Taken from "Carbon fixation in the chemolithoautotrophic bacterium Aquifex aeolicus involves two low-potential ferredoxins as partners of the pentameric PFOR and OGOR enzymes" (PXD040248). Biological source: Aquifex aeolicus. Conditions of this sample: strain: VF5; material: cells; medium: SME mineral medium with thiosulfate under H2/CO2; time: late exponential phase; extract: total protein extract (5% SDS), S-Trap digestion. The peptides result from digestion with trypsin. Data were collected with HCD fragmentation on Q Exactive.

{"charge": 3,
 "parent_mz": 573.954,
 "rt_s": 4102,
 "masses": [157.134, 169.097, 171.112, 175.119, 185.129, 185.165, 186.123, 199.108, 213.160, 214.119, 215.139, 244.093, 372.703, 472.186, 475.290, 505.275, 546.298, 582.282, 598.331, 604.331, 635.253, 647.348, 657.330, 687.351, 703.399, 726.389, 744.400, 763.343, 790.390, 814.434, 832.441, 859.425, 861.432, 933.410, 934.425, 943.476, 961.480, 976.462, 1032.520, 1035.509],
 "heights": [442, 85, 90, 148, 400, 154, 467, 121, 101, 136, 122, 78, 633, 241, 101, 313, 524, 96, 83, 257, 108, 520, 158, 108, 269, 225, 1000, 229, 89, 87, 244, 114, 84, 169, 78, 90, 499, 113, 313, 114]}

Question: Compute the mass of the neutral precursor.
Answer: That works out to 1718.840 Da: (m/z − 1.00728) × 3.

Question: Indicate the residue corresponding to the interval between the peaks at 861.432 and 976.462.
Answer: Gap 115.030: aspartate (D), residue mass 115.027.

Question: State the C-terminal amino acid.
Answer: Arginine (R).

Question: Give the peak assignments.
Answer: 171.112 int(PT-CO); 175.119 y1; 186.123 a2; 199.108 int(PT); 214.119 b2; 244.093 int(GAD); 372.703 y7²⁺; 472.186 int(PMGAD); 505.275 b4; 546.298 y5; 647.348 y6; 726.389 y7-H2O; 744.400 y7; 790.390 b7; 859.425 y8; 861.432 b8; 976.462 b9

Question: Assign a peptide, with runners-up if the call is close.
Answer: NVKYPMGADPTGQVSR, secure

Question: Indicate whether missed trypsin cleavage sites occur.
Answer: 1 altogether: after K3.

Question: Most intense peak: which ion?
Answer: Peak m/z 744.400 -> y7: the last 7 residues (PTGQVSR), charge 1+.

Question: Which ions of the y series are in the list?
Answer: y1, y5, y6, y7 and y8.

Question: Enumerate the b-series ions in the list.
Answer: b2, b4, b7, b8 and b9.